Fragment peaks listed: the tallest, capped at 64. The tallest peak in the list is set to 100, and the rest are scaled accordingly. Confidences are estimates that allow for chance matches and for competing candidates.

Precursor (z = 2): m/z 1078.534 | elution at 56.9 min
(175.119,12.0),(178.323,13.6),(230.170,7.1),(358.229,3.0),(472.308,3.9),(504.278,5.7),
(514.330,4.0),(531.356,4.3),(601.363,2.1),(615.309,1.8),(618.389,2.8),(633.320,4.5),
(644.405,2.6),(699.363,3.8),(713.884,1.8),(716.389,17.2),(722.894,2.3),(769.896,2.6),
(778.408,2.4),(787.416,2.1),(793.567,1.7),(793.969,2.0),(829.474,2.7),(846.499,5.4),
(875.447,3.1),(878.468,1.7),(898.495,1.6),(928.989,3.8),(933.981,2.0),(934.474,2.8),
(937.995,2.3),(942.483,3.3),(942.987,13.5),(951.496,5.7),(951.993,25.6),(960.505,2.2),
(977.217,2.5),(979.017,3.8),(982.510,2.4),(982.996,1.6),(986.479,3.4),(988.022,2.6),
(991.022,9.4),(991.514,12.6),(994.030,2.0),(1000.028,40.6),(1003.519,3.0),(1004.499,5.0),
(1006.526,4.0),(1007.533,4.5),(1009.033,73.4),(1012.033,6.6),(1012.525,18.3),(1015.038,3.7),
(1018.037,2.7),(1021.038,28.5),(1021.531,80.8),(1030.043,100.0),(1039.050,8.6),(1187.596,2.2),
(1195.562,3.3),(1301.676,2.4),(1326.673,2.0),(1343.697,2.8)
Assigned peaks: y1 +R 175.119, y4 +ISE 504.278, y5 +E 633.320, y7 +LE 875.447, y8 +E 1004.499, b1 +(tmt)-Q 358.229, b2 +R 514.330, b3 +S 601.363, b4 +D 716.389, b5 +L 829.474, y5-H2O 615.309, y8-H2O 986.479, b4-NH3 699.363, b6-H3PO4 898.495, b14-H3PO4^2+ 942.483, tag ion 230.170
Candidate: (tmt)-QRSDLS(ph)RELEEISER (90%)
Elemental formula: C82[13C]4H148N26[15N]O35P
Explained intensity: 13%
Bonds covered: 10 of 14
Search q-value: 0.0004
Neutral mass: 2155.053 Da
Order not shown by the fragments: S6-R7, L9-E10, I12-E14

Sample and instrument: Source species: Mus musculus. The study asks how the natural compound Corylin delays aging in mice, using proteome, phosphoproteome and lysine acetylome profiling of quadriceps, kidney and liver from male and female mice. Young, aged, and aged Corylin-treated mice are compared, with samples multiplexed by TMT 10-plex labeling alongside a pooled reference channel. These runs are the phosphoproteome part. Recorded for this sample: strain: C57BL/6J; material: quadriceps muscle; extract: TiO2 phosphopeptide enrichment (acetyl-lysine flow-through); sex: male; mixed groups: young, aged, aged + Corylin, pooled reference. Digestion protease: trypsin. Instrument: Orbitrap Fusion Lumos.